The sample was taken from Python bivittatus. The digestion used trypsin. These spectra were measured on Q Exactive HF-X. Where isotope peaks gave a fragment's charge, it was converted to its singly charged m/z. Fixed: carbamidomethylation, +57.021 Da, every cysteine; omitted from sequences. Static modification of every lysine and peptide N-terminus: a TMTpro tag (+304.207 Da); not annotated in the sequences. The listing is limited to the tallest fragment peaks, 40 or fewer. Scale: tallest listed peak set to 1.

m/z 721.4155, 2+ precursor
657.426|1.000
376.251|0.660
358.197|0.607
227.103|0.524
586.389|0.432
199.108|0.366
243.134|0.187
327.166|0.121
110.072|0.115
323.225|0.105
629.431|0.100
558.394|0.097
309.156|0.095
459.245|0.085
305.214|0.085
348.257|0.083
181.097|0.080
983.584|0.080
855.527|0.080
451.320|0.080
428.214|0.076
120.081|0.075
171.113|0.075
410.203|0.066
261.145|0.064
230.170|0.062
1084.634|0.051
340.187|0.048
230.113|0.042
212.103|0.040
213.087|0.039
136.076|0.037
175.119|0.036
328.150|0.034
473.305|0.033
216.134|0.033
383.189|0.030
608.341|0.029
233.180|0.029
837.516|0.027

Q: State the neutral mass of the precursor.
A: 1440.816 Da, which is the difference m/z − 1.00728 multiplied by 2.

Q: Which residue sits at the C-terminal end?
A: That is leucine or isoleucine (L/I).

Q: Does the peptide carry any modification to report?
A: Modifications to report: none.

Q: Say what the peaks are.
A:
261.145 → y2 +EL
358.197 → y3 +P
459.245 → y4 +T
376.251 → b1 +A
473.305 → b2 +P
586.389 → b3 +L
657.426 → b4 +A
855.527 → b6 +PT
983.584 → b7 +Q
1084.634 → b8 +T
243.134 → y2-H2O
340.187 → y3-H2O
837.516 → b6-H2O
348.257 → a1
558.394 → a3
629.431 → a4
171.113 → internal PT-CO
181.097 → internal PT-H2O
199.108 → internal PT
212.103 → internal TQ-H2O
227.103 → internal PE
230.113 → internal TQ
309.156 → internal PTQ-H2O
327.166 → internal PTQ
328.150 → internal TPE
428.214 → internal PTQT
608.341 → internal PLAPTQ
305.214 → cleaved tag

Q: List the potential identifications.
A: APLAPTQTPEL
Confidence: high

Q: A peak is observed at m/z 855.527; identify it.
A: It is b6 at m/z 855.527: the first 6 residues (APLAPT), charge 1+.

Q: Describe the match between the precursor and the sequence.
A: theoretical_mz=721.4147; error=+1.1 ppm.

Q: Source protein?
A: Popeye domain-containing protein 2 isoform X2 (POPDC2, A0A9F2R448), residues 344 to 354.

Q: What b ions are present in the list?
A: b1, b2, b3, b4, b6, b7 and b8.